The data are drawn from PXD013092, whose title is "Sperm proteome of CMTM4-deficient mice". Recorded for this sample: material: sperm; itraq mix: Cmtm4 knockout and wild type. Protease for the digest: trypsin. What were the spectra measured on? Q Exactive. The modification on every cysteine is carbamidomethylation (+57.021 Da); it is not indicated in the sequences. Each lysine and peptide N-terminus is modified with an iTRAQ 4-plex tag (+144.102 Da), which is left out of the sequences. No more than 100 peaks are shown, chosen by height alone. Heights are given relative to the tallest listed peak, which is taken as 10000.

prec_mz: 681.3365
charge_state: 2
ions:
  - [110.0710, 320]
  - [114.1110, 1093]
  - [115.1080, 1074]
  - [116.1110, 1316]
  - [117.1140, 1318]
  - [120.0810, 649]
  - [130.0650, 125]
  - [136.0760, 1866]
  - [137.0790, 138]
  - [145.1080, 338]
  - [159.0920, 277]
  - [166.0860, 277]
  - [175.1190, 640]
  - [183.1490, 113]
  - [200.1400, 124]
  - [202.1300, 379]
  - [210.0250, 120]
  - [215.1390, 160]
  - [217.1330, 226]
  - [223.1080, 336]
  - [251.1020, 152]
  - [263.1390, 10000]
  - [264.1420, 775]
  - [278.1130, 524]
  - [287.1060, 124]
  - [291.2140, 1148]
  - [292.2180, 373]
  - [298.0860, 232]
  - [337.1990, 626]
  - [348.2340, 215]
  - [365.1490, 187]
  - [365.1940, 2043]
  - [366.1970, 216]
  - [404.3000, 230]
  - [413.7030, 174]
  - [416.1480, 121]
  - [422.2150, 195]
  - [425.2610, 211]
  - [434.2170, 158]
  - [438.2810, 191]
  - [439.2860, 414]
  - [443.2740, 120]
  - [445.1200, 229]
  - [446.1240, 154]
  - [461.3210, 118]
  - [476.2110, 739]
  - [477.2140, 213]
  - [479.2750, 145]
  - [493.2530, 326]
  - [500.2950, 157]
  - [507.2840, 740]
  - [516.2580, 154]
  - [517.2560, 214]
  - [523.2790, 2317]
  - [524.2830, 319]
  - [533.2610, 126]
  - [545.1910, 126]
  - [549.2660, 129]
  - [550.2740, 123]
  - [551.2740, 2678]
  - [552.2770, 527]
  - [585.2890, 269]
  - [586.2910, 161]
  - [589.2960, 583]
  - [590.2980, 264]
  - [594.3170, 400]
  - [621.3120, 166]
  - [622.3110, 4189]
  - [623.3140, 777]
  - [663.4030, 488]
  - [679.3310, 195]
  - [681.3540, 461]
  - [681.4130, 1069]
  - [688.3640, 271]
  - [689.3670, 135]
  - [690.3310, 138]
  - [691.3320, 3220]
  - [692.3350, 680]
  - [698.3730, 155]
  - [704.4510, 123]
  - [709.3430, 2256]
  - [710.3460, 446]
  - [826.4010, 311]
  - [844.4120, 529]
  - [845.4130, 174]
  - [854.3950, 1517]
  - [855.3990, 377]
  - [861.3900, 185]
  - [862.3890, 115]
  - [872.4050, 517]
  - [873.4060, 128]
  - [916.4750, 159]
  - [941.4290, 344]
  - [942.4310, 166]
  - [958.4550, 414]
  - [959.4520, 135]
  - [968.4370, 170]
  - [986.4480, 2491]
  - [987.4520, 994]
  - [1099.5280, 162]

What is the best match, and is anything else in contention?
GYWASYNIPF
Assignment confidence: almost certain, 99%

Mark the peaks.
114.1110 tag reporter | 115.1080 tag reporter | 116.1110 tag reporter | 117.1140 tag reporter | 120.0810 imm F | 136.0760 imm Y | 137.0790 imm Y M+1 | 145.1080 tag ion | 159.0920 imm W | 166.0860 y1 | 202.1300 b1 | 223.1080 internal-SY-CO | 251.1020 internal-SY | 263.1390 y2 | 264.1420 y2 M+1 | 278.1130 internal-YN | 337.1990 a2 | 365.1940 b2 | 366.1970 b2 M+1 | 523.2790 a3 | 524.2830 a3 M+1 | 533.2610 b3-H2O | 551.2740 b3 | 552.2770 b3 M+1 | 594.3170 a4 | 622.3110 b4 | 623.3140 b4 M+1 | 691.3320 b5-H2O | 692.3350 b5-H2O M+1 | 709.3430 b5 | 710.3460 b5 M+1 | 844.4120 a6 | 845.4130 a6 M+1 | 854.3950 b6-H2O | 855.3990 b6-H2O M+1 | 872.4050 b6 | 873.4060 b6 M+1 | 958.4550 a7 | 959.4520 a7 M+1 | 968.4370 b7-H2O | 986.4480 b7 | 987.4520 b7 M+1 | 1099.5280 b8